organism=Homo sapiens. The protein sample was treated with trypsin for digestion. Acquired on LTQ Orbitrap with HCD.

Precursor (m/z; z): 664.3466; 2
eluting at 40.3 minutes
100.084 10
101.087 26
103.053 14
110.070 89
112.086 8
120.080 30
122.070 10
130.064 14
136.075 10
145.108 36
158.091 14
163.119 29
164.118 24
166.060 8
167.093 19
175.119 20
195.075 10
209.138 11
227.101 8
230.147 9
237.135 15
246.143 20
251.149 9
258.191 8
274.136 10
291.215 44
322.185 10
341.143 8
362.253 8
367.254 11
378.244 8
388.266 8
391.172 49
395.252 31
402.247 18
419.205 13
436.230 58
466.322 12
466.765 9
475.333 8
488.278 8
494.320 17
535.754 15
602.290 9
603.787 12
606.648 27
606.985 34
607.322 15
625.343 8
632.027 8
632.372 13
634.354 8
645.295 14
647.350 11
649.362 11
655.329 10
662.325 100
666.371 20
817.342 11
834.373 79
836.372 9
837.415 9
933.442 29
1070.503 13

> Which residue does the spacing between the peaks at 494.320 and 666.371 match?
The peaks are 172.051 apart, matching aspartate (D) with carbamidomethylation with residue mass 172.048.

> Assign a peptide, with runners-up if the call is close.
1. (itraq4)-LHVD(cam)PENFR: very likely

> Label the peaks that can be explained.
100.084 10 ?
101.087 26 ?
103.053 14 ?
110.070 89 imm(H)
112.086 8 imm(R-NH3)
120.080 30 imm(F)
122.070 10 ?
130.064 14 ?
136.075 10 ?
145.108 36 whole tag
158.091 14 y1-NH3
163.119 29 ?
164.118 24 ?
166.060 8 ?
167.093 19 ?
175.119 20 y1
195.075 10 ?
209.138 11 internal HV-CO
227.101 8 internal PE
230.147 9 ?
237.135 15 internal HV
246.143 20 ?
251.149 9 ?
258.191 8 b1
274.136 10 y4-H2O++
291.215 44 ?
322.185 10 y2
341.143 8 internal PEN
362.253 8 ?
367.254 11 a2
378.244 8 ?
388.266 8 ?
391.172 49 ?
395.252 31 b2
402.247 18 ?
419.205 13 y3-NH3
436.230 58 y3
466.322 12 a3
466.765 9 ?
475.333 8 ?
488.278 8 ?
494.320 17 b3
535.754 15 y8++
602.290 9 ?
603.787 12 ?
606.648 27 ?
606.985 34 ?
607.322 15 ?
625.343 8 ?
632.027 8 ?
632.372 13 ?
634.354 8 ?
645.295 14 y5-NH3
647.350 11 ?
649.362 11 ?
655.329 10 ?
662.325 100 y5
666.371 20 b4
817.342 11 y6-NH3
834.373 79 y6
836.372 9 ?
837.415 9 ?
933.442 29 y7
1070.503 13 y8

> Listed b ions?
b1, b2, b3 and b4.

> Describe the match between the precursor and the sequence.
We calculate m/z 664.3474, so the error is -1.2 ppm.

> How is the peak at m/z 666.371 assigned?
The identity of the m/z 666.371 peak is b4: the first 4 residues (LHVD), charge 1+.

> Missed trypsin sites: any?
None were missed.